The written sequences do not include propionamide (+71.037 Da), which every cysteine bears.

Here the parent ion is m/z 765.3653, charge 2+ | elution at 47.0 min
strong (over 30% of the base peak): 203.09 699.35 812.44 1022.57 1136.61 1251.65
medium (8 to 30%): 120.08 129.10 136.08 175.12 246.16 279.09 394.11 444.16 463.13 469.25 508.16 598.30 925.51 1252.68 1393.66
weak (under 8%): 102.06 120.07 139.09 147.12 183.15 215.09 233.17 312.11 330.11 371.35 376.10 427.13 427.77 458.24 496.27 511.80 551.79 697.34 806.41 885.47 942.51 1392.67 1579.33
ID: M(+15.99)MDNPLITEFFR
Conf.: weak
Also possible: MM(+15.99)DNPLITEFFR [weak]
Too few site-determining ions to place the modification firmly.
Ion assignments for the first candidate:
175.12  y1
469.25  y3
598.30  y4
699.35  y5
812.44  y6
925.51  y7
1022.57  y8
511.80  y8^2
1136.61  y9
1251.65  y10
279.09  b2
394.11  b3
508.16  b4
215.09  b2-CH4SO
330.11  b3-CH4SO
376.10  b3-H2O
444.16  b4-CH4SO
102.06  Imm-E
120.08  Imm-F

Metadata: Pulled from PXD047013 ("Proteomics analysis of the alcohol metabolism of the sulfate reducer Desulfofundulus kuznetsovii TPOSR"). Source organism: Desulfofundulus sp. TPOSR. Conditions of this sample: strain: TPOSR (DSM 110707); genome: GCF_011393055.1; material: cells; treatment: lactate (20 mM) as electron donor; time: mid-exponential phase. For digestion, trypsin was used. Spectra from Orbitrap Exploris 480, fragmentation method HCD.